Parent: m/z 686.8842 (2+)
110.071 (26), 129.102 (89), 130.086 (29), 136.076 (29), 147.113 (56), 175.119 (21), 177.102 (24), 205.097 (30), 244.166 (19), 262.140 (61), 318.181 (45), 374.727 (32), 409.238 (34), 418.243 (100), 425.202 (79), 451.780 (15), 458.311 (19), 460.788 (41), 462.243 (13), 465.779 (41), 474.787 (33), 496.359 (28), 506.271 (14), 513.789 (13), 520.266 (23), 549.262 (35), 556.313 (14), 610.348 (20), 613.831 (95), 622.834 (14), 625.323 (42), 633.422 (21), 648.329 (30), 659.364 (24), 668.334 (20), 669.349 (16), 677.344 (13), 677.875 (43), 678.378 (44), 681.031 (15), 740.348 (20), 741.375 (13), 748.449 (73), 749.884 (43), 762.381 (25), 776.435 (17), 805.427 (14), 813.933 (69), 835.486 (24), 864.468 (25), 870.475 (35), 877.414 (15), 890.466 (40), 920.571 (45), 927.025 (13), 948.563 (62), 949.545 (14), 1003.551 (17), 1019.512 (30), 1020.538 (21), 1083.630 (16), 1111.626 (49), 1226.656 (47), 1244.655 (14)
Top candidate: RLIIHDSIYDK - secure
Theoretical neutral mass: 1371.7510 Da; Error: +2.0 ppm; Intensity explained: 59%; Cleavages seen: 7 of 10; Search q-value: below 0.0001; Organism: Cellulophaga lytica; Neutral mass: 1371.754 Da; Residues whose order the peaks leave open: R1-I4
Assignments: y1 +K 147.113, y2 +D 262.140, y3 +Y 425.202, y5 +SI 625.323, y6 +D 740.348, y7 +H 877.414, b4 496.359, b5 +H 633.422, b6 +D 748.449, b6++ 374.727, b7 +S 835.486, b7++ 418.243, b8 +I 948.563, b8++ 474.787, b9 +Y 1111.626, b9++ 556.313, b10 +D 1226.656, b10++ 613.831, y1-H2O 129.102, y1-NH3 130.086, b7-H2O++ 409.238, b8-H2O++ 465.779, a8 920.571, a9 1083.630, precursor-H2O++ 677.875, precursor-NH3++ 678.378, imm(H) 110.071, imm(Y) 136.076

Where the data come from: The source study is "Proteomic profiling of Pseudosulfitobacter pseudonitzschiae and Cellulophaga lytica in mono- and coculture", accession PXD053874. Species listed for the study: Cellulophaga lytica and Pseudosulfitobacter pseudonitzschiae. Experimental condition: material: cells from agar colonies; medium: RMAR agar (1.2% agar). Peptides were generated by digestion with trypsin. Fragmentation: HCD; instrument: Orbitrap Exploris 480.